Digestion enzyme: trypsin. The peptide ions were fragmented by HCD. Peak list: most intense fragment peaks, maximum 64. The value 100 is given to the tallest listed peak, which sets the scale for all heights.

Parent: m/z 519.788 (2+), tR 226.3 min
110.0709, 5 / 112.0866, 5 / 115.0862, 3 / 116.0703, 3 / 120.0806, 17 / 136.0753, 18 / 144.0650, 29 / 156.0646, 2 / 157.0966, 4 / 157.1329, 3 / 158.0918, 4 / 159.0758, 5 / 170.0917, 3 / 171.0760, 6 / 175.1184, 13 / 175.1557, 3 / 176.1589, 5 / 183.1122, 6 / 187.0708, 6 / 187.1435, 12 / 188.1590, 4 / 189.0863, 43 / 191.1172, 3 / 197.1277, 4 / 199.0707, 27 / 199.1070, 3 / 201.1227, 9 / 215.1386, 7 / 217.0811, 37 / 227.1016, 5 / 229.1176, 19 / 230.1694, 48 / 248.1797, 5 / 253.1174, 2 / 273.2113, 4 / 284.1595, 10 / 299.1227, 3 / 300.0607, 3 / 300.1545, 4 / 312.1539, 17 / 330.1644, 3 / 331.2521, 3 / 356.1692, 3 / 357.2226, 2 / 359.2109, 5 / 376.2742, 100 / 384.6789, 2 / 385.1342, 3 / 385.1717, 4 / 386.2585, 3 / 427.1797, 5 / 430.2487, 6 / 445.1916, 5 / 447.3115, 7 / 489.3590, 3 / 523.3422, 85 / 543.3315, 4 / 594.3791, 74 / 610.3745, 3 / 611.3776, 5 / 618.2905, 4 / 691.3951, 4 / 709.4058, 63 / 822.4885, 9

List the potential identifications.
1. DTLDAFK(+229.16) [almost certain, 98%]

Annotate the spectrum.
376.2742 [y1] | 523.3422 [y2] | 594.3791 [y3] | 709.4058 [y4] | 230.1694 [tag ion] | 189.0863 [a2] | 217.0811 [b2] | 199.0707 [b2-H2O] | 229.1176 [int. LD] | 312.1539 [b3-H2O] | 120.0806 [immonium F] | 187.1435 [int. TL-CO] | 822.4885 [y5] | 201.1227 [int. LD-CO] | 215.1386 [int. TL] | 187.0708 [int. DA] | 427.1797 [b4-H2O] | 159.0758 [int. DA-CO] | 445.1916 [b4] | 691.3951 [y4-H2O] | 197.1277 [int. TL-H2O] | 300.1545 [int. LDA] | 330.1644 [b3]

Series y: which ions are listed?
y1, y2, y3, y4 and y5.

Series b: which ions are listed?
b2, b3 and b4.

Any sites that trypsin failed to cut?
Missed sites: 0.